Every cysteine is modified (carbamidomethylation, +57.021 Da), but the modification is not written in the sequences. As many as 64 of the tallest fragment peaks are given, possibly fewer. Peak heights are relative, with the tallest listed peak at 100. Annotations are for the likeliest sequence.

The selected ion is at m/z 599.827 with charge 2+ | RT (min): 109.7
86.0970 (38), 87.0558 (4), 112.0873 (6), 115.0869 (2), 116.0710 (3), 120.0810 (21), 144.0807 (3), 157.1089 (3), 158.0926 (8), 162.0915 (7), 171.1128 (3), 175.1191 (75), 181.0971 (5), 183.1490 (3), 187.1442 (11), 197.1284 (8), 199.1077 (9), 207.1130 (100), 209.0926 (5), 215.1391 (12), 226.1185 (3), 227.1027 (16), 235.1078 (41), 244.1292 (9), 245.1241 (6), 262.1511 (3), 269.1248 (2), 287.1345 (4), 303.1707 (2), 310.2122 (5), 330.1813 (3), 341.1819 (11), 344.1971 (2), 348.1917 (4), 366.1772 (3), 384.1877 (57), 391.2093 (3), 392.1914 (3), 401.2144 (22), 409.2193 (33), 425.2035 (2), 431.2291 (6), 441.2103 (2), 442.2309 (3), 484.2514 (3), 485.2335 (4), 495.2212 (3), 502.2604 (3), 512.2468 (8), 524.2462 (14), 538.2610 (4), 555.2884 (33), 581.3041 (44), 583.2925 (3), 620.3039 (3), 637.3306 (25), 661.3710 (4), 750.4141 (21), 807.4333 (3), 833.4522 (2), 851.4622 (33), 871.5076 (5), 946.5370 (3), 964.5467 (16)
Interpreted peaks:
175.12,y1
262.15,y2
409.22,y3
524.25,y4
637.33,y5
750.41,y6
851.46,y7
964.55,y8
235.11,b2
348.19,b3
157.11,y1-H2O
158.09,y1-NH3
245.12,y2-NH3
391.21,y3-H2O
392.19,y3-NH3
620.30,y5-NH3
833.45,y7-H2O
946.54,y8-H2O
330.18,b3-H2O
431.23,b4-H2O
207.11,a2
187.14,internal LT-CO
197.13,internal LT-H2O
215.14,internal LT
86.10,immonium L/I
112.09,immonium R-NH3
120.08,immonium F
Putative IDs:
#1 SFLTLLDFSR - 0.99
Formula: C56H87N13O16 | Calculated monoisotopic mass: 1197.6394 Da | Matched intensity: 62% | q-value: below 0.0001 | Neutral mass: 1197.639 Da

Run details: Sample from Staphylococcus aureus. Cells were lysed with lysostaphin and deoxycholate, reduced with TCEP, alkylated with chloroacetamide, precipitated with chloroform-methanol, digested with trypsin and desalted on C18. Analysis was by nanoLC reversed-phase C18 on a Q Exactive HF-X with nano-ESI. Sample conditions: strain: SA191REV (sequence type 239); material: cells; medium: LB. The proteins were cleaved with trypsin.